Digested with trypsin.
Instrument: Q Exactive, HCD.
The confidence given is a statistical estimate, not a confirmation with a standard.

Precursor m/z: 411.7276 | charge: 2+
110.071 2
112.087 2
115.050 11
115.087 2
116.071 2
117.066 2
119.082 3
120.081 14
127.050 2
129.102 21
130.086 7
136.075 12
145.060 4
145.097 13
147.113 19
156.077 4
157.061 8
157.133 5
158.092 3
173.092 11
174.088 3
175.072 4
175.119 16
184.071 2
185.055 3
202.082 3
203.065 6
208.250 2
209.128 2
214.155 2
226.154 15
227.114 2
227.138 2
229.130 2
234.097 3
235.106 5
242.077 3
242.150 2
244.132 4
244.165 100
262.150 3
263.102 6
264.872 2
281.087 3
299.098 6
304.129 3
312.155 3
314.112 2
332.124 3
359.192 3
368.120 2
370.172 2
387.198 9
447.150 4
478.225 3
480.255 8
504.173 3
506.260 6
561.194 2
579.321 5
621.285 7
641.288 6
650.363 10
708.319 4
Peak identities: 175.119 y1, 145.097 a2, 136.075 Imm-Y, 173.092 b2, 650.363 y6, 480.255 y4, 506.260 b5, 579.321 y5, 244.132 b3, 158.092 y1-NH3, 242.150 int. AAV, 112.087 Imm-R-NH3, 229.130 y2-NH3
Likeliest peptide: TAAVYAAR
Confidence in the match: secure, 98%
Also possible: none in contention
Formula: C36H59N11O11; Monoisotopic mass: 821.4396 Da; Error: +1.3 ppm; Share of listed intensity explained: 22%; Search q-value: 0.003; Precursor neutral mass: 821.441 Da; Termini: one end was not made by the enzyme; Residues the ladder does not order: T1-A2